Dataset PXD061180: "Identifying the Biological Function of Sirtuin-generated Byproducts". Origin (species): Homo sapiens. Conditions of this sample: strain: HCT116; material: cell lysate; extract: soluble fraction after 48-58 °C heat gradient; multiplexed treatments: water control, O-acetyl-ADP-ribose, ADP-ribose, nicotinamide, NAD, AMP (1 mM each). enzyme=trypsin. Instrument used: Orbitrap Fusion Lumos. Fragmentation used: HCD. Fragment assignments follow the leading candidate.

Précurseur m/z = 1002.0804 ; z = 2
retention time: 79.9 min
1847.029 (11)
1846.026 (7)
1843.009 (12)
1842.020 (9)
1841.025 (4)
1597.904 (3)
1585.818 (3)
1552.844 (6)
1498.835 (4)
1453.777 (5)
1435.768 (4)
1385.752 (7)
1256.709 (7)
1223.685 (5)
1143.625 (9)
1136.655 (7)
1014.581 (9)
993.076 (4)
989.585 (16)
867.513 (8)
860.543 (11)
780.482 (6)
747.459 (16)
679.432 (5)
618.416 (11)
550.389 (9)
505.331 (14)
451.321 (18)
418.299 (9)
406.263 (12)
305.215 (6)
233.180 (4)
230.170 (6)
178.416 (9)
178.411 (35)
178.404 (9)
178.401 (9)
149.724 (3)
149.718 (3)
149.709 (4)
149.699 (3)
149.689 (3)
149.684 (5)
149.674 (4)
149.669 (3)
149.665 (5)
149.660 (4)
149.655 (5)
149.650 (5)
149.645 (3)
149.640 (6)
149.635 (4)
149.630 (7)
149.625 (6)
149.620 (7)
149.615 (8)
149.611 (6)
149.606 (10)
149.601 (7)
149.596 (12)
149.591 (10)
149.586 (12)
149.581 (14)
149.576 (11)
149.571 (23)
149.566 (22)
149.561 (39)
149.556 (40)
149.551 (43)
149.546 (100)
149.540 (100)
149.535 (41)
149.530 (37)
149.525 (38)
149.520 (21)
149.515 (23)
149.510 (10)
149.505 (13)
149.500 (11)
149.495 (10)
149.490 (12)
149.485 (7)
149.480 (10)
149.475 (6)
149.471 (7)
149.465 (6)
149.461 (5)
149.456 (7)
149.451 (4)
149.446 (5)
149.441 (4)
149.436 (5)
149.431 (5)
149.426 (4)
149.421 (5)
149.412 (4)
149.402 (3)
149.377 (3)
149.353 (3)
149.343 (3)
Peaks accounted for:
y1 451.321
y2 550.389
y3 679.432
y4 780.482
y5 867.513
y6 1014.581
y7 1143.625
y8 1256.709
y9 1385.752
y10 1498.835
y11 1597.904
b1 406.263
b2 505.331
b3 618.416
b4 747.459
b5 860.543
b6 989.585
b7 1136.655
b8 1223.685
b10 1453.777
b11 1552.844
b10-H2O 1435.768
precursor-H2O++ 993.076
tag ion 305.215
Best candidate: [TMTpro]-TVIEIEFSTEVK[TMTpro] - high, 99%
Modifications: a TMTpro tag on the N-terminus and a TMTpro tag on K12 | Monoisotopic mass: 2002.1484 Da | Precursor mass error: -1.1 ppm | Intensity explained: 17% | Cleavages seen: 11 of 11 | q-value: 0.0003 | Protein: WD repeat domain phosphoinositide-interacting protein 3 (WDR45B, Q5MNZ6) | Position in protein: 92-103 | Species: Homo sapiens | Order not fixed by the main ion series: none